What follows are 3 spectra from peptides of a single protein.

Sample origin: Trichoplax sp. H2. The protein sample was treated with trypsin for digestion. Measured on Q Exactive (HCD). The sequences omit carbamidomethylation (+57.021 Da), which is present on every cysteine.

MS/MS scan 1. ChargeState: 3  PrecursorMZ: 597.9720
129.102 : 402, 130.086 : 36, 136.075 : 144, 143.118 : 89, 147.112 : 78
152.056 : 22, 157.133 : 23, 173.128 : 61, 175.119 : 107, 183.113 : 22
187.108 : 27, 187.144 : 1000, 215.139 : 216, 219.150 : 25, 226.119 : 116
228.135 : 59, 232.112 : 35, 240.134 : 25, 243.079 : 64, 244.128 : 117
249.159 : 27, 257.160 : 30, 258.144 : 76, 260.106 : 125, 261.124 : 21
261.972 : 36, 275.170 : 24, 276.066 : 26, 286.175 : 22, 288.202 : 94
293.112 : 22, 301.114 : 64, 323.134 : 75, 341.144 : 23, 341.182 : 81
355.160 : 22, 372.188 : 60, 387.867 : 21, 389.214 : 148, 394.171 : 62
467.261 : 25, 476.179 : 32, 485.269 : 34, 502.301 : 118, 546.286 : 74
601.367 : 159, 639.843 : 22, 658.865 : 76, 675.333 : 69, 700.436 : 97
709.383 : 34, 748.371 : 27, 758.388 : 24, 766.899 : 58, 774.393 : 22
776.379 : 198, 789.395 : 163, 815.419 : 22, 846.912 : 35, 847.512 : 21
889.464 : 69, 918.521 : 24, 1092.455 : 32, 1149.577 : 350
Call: VCDTPDKEFVVINQK (99%)
Labelled peaks: 147.112: y1; 275.170: y2; 389.214: y3; 502.301: y4; 601.367: y5; 700.436: y6; 847.512: y7; 658.865: y11^2; 709.383: y12^2; 766.899: y13^2; 846.912: y14^2; 260.106: b2; 476.179: b4; 1092.455: b9; 129.102: y1-18; 130.086: y1-17; 257.160: y2-18; 258.144: y2-17; 372.188: y3-17; 485.269: y4-17; 758.388: y13-17^2; 232.112: a2; 341.182: internal PDK

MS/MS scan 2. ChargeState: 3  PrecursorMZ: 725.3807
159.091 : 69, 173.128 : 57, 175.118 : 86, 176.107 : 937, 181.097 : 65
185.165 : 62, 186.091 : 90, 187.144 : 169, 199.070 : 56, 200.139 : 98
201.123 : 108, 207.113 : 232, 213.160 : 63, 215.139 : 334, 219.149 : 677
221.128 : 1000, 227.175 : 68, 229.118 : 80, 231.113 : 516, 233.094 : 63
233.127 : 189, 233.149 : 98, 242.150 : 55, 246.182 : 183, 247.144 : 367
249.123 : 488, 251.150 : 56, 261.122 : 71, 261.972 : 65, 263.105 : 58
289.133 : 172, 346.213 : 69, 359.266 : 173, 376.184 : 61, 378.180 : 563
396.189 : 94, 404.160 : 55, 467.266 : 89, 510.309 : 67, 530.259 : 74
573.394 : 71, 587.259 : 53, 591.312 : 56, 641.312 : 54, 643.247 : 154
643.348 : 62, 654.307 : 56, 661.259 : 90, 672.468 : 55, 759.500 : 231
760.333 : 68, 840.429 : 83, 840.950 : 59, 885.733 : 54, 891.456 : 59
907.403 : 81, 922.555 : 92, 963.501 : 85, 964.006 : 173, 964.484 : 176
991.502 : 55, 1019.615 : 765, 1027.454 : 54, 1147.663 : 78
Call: FTFVEDCKQPYSVTILVK (99%)
Labelled peaks: 246.182: y2; 359.266: y3; 573.394: y5; 672.468: y6; 759.500: y7; 922.555: y8; 1019.615: y9; 510.309: y9^2; 1147.663: y10; 840.429: y14^2; 963.501: y16^2; 249.123: b2; 396.189: b3; 1027.454: b8; 231.113: b2-18; 378.180: b3-18; 221.128: a2; 173.128: internal VT-28; 185.165: internal LV-28; 187.144: internal TI-28; 201.123: internal VT; 213.160: internal LV; 215.139: internal TI; 219.149: internal FV-28; 227.175: internal IL; 229.118: internal VE; 233.127: internal PY-28; 247.144: internal FV; 261.122: internal PY; 289.133: internal CK; 376.184: internal FVE; 404.160: internal DCK; 964.006: y16^2 iso1

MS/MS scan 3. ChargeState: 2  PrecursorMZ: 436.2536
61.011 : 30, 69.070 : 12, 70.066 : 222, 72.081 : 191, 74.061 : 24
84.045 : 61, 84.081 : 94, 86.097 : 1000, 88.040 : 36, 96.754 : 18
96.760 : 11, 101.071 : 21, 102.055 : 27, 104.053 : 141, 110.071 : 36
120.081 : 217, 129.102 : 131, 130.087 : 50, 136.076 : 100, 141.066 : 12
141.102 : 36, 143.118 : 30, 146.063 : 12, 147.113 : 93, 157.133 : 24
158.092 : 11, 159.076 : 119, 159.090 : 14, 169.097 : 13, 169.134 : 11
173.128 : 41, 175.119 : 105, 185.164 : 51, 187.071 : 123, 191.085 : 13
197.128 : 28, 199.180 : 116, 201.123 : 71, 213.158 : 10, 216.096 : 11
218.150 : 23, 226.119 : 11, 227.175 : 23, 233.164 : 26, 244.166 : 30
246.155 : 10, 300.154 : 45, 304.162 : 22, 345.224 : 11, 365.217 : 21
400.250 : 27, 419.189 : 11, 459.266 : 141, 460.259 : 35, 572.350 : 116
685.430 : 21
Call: DALINVAR (99%)
Labelled peaks: 175.119: y1; 246.155: y2; 345.224: y3; 459.266: y4; 572.350: y5; 685.430: y6; 187.071: b2; 300.154: b3; 158.092: y1-17; 88.040: a1; 159.076: a2; 199.180: internal LI-28; 227.175: internal LI; 72.081: imm V; 86.097: imm L/I

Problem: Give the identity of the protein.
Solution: T-complex protein 1 subunit zeta (TRIADDRAFT_38421, B3SAN6, Trichoplax adhaerens).

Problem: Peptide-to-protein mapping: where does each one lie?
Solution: DALINVAR (146-153), VCDTPDKEFVVINQK (281-295), FTFVEDCKQPYSVTILVK (360-377).

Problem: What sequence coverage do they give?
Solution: Sequence coverage: 41/531 residues, 8%.